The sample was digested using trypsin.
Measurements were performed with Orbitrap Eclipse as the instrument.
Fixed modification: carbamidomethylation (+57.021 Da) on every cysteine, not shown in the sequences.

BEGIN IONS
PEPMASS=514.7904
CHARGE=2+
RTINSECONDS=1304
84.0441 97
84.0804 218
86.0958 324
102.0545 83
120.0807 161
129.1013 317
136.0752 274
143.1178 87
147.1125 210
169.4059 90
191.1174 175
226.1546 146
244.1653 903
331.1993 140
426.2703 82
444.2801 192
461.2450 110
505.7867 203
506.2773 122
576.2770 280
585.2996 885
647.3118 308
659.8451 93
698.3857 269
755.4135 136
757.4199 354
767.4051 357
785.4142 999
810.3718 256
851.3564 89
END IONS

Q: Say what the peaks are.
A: 147.1125 is y1 +K, 244.1653 is y2 +P, 331.1993 is y3 +S, 444.2801 is y4 +L, 585.2996 is b5, 698.3857 is b6 +L, 785.4142 is b7 +S, 129.1013 is y1-H2O, 226.1546 is y2-H2O, 426.2703 is y4-H2O, 767.4051 is b7-H2O, 757.4199 is a7, 505.7867 is precursor-H2O++, 506.2773 is precursor-NH3++, 84.0441 is immonium E-H2O, 84.0804 is immonium K-NH3, 86.0958 is immonium L/I, 102.0545 is immonium E

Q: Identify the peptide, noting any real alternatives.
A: RALEDLSPK
Posterior probability: 0.99
Alternatives: none close

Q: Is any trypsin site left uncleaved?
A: Missed after R1; count 1.

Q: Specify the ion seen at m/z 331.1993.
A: The peak at m/z 331.1993 is assigned to y3, which represents the last 3 residues (SPK), charge 1+.

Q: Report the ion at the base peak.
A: The ion b7 accounts for m/z 785.4142: the first 7 residues (RALEDLS), charge 1+.

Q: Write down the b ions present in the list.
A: b5, b6 and b7.